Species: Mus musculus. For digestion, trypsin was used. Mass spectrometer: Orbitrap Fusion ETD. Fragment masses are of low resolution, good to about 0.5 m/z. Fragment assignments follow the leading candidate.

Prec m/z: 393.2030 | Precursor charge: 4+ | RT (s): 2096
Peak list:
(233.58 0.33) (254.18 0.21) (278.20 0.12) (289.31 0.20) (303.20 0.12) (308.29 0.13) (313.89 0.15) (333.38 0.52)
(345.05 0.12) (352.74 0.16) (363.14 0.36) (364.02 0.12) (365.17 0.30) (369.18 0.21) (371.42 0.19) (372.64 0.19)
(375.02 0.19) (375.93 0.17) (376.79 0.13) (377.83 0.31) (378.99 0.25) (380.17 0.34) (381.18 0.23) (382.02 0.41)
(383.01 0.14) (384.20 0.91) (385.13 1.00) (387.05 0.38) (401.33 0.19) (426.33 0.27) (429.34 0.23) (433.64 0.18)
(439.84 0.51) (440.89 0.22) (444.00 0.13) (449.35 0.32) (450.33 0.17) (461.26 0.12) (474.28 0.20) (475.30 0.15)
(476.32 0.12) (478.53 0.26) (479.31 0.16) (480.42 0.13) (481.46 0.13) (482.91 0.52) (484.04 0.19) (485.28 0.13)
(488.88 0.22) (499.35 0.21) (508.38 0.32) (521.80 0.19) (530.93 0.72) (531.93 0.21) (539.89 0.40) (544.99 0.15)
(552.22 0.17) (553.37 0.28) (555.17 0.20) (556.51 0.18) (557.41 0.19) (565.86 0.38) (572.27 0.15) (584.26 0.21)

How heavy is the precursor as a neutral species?
Evaluating 4 × (m/z − 1.00728) gives 1568.783 Da.

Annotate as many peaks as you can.
363.14: y3 +TDK | 508.38: y8^2 | 565.86: y9^2 +D | 377.83: y9^3 | 439.84: y11^3 +DA | 254.18: b2 +RP | 369.18: b3 +D | 555.17: b5 +AD | 449.35: b8^2 +LKT | 530.93: b9^2 +Y | 364.02: y3 M+1

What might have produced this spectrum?
RPDADLKTYFTDK (confidence 85%); else other (confidence 15%)

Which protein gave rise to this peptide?
Calnexin (Canx, P35564), residues 222 to 234.

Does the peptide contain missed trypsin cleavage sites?
missed=1; after K7.

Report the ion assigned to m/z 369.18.
The peak at m/z 369.18 belongs to b3, i.e. the first 3 residues (RPD), charge 1+.

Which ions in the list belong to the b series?
b2, b3, b5, b8 and b9.